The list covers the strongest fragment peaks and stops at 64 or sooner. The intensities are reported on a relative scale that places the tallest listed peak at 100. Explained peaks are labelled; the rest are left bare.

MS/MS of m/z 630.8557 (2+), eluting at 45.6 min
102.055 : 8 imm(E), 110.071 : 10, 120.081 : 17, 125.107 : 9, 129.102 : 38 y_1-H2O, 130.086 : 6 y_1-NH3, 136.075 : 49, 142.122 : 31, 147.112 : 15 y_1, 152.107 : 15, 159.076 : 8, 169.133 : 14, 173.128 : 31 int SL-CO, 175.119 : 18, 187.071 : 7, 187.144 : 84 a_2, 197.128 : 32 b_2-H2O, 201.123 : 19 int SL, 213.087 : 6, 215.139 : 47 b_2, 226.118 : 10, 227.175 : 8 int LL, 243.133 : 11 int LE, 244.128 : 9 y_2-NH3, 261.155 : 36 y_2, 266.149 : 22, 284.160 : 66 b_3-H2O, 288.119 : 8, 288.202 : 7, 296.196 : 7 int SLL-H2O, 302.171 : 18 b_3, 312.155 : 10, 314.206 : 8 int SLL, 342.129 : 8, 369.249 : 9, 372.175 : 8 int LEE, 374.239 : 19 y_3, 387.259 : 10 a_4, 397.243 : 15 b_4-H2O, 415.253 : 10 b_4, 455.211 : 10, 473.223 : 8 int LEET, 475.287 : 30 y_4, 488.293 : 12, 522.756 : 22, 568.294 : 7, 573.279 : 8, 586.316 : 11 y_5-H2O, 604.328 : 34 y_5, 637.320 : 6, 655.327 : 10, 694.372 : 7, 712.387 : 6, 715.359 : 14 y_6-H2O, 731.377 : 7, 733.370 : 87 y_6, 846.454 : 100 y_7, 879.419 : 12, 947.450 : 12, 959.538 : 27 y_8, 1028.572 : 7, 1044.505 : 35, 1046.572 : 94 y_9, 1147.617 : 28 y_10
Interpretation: LTSLLEETLNK
Estimated confidence: 99%
Modified residues: none
Molecular formula: C55H97N13O20
Monoisotopic mass: 1259.6973 Da
Share of listed intensity explained: 69%
Backbone bonds with an ion: 10 of 10
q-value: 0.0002
Measured neutral mass: 1259.697 Da
Residues whose order the peaks leave open: none

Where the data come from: Species: Homo sapiens. Experimental condition: material: right atrium biopsy; clinical group: mitral valve regurgitation; fraction: 11. Proteins were digested with trypsin. Run on Q Exactive, fragmented with HCD.